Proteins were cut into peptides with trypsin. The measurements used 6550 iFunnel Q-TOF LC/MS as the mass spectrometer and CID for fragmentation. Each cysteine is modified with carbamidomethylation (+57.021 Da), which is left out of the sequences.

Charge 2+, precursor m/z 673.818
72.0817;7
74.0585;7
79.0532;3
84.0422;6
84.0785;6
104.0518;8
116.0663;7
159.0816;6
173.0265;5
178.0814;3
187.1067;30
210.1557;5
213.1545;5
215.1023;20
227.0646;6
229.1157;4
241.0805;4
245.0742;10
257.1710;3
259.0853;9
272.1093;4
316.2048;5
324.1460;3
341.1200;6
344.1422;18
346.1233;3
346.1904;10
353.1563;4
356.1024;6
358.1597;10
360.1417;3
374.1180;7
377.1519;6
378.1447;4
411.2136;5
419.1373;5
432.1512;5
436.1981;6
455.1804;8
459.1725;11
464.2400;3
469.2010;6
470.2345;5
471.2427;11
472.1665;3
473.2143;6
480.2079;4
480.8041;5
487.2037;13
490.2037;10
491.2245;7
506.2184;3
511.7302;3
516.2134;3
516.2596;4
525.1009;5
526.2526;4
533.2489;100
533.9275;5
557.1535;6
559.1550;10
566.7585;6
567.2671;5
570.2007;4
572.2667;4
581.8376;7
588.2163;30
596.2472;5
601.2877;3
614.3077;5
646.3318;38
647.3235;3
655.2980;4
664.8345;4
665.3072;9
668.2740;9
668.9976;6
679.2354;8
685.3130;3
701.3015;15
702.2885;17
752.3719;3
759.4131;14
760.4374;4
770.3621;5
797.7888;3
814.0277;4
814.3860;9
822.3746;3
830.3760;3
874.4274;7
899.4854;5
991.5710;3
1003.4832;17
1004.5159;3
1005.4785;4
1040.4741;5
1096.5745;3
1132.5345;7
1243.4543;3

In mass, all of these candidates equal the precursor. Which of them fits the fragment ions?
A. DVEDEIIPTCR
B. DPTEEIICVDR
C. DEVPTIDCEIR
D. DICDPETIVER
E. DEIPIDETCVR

Answer: A
Per candidate, the matched b and y ions number 13 for A, 1 for B, 4 for C, 1 for D and 2 for E.

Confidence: fairly high
Alternatives: DVEEDIIPTCR [very low]
Assigned peaks, taking the likeliest candidate: 533.2489 = y(4) | 646.3318 = y(5) | 588.2163 = b(5) | 187.1067 = a(2) | 215.1023 = b(2) | 344.1422 = b(3) | 1003.4832 = y(8) | 701.3015 = b(6) | 759.4131 = y(6) | 487.2037 = int. EDEI | 459.1725 = b(4) | 471.2427 = int. DEII | 245.0742 = int. ED | 358.1597 = int. DEI | 814.3860 = b(7) | 665.3072 = parent-NH3++ | 374.1180 = int. EDE | 74.0585 = immonium T | 72.0817 = immonium V | 1132.5345 = y(9) | 227.0646 = int. ED-H2O | 436.1981 = y(3) | 566.7585 = y(9)++ | 229.1157 = int. VE | 570.2007 = b(5)-H2O | 516.2134 = y(4)-NH3